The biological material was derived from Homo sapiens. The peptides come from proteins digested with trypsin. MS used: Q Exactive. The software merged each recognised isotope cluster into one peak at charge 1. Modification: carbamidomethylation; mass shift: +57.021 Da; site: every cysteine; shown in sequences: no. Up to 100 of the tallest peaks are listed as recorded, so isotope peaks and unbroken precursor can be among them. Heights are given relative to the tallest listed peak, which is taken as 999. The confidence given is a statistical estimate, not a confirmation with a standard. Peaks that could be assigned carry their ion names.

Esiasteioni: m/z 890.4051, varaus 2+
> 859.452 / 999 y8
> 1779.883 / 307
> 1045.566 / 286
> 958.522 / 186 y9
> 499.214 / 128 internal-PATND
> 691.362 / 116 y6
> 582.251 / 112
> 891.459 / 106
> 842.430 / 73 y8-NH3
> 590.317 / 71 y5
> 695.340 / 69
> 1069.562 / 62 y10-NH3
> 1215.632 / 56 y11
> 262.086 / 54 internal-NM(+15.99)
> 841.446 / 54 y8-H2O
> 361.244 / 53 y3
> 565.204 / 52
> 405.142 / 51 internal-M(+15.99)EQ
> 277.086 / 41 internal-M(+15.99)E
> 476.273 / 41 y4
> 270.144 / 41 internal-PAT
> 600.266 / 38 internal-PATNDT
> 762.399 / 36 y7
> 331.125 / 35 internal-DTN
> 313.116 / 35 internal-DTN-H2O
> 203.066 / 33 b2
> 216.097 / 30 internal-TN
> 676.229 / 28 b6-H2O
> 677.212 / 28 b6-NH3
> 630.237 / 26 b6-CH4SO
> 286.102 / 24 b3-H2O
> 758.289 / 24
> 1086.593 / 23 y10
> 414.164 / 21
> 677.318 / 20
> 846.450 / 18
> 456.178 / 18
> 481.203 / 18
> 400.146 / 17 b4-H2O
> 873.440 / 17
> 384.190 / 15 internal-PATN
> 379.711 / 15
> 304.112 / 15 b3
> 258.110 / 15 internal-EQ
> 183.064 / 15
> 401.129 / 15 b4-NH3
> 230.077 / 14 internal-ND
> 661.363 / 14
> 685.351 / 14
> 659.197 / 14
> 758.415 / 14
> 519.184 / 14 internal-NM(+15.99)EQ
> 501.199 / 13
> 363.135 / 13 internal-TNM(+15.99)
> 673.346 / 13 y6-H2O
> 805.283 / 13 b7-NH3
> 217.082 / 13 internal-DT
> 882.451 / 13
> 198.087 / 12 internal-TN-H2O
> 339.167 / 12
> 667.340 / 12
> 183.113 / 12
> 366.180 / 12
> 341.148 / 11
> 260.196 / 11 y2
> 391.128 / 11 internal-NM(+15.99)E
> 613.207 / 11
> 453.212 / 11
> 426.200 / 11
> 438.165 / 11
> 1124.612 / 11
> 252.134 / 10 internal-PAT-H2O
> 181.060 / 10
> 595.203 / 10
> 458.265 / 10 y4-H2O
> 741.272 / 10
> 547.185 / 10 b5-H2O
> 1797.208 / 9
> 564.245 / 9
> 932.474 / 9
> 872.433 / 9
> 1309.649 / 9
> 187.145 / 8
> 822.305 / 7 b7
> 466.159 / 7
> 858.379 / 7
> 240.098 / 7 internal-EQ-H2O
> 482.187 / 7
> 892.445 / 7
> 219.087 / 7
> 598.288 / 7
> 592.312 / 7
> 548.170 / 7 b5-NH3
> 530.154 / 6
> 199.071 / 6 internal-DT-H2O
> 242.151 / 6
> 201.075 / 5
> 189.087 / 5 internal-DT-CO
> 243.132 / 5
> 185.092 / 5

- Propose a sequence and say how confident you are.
  * SDTNM(+15.99)EQVPATNDTIK	99%

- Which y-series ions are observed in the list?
  y2, y3, y4, y5, y6, y7, y8, y9, y10 and y11.

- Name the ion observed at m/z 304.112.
  That peak, m/z 304.112, is b3: the first 3 residues (SDT), charge 1+.